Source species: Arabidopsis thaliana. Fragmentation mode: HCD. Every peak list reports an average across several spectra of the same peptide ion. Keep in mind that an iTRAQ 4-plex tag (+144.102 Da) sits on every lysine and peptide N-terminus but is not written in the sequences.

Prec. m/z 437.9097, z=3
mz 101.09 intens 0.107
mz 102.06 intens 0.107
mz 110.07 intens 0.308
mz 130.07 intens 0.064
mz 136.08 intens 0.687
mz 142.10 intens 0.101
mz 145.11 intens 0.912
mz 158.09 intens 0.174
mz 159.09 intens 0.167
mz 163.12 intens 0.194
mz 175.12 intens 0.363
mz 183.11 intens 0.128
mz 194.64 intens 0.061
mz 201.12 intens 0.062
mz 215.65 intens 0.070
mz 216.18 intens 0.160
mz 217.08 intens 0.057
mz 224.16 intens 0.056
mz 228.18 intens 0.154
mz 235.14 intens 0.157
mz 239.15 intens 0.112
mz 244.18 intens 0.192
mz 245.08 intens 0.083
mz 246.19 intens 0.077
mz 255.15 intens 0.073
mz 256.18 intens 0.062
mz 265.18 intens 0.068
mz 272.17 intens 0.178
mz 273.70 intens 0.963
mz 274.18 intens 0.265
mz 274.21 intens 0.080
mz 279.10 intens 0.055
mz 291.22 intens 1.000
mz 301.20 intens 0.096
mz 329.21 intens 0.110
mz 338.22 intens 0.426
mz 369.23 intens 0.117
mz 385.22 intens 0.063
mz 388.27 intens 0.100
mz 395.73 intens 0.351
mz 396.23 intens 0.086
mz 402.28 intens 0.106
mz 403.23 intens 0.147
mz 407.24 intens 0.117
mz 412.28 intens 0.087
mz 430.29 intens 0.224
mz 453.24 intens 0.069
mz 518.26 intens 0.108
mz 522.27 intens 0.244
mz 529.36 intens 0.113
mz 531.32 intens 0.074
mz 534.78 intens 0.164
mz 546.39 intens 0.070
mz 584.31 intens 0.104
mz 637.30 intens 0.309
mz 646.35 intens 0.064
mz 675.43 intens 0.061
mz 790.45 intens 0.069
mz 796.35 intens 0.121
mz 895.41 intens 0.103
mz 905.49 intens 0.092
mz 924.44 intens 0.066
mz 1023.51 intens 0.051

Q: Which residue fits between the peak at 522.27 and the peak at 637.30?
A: The residue matching the gap of 115.03 is aspartate (D), residue mass 115.03.

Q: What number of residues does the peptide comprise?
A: 8 residues long.

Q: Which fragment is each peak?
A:
291.22 → y(1)
224.16 → y(2)^2+
546.39 → y(3)
273.70 → y(3)^2+
675.43 → y(4)
338.22 → y(4)^2+
790.45 → y(5)
395.73 → y(5)^2+
905.49 → y(6)
453.24 → y(6)^2+
534.78 → y(7)^2+
244.18 → b(1)
407.24 → b(2)
522.27 → b(3)
637.30 → b(4)
430.29 → y(2)-NH3
215.65 → y(2)-NH3^2+
529.36 → y(3)-NH3
265.18 → y(3)-NH3^2+
329.21 → y(4)-H2O^2+
216.18 → a(1)
217.08 → internal DE-CO
228.18 → internal VR-CO
245.08 → internal DE
256.18 → internal VR
279.10 → internal YD
385.22 → internal EVR
102.06 → immonium E
136.08 → immonium Y
145.11 → tag ion
396.23 → y(5)^2+ isotope

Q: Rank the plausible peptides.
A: VYDDEVRK
Estimated confidence: 99%
Other possibilities: none close

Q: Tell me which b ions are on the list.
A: b1, b2, b3 and b4.

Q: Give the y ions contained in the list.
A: y1, y2, y3, y4, y5, y6 and y7.

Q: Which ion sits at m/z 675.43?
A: Identity of m/z 675.43: y(4) - the last 4 residues (EVRK), charge 1+.

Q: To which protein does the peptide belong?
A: Ribulose bisphosphate carboxylase/oxygenase activase, chloroplastic (RCA, P10896), residues 352 to 359.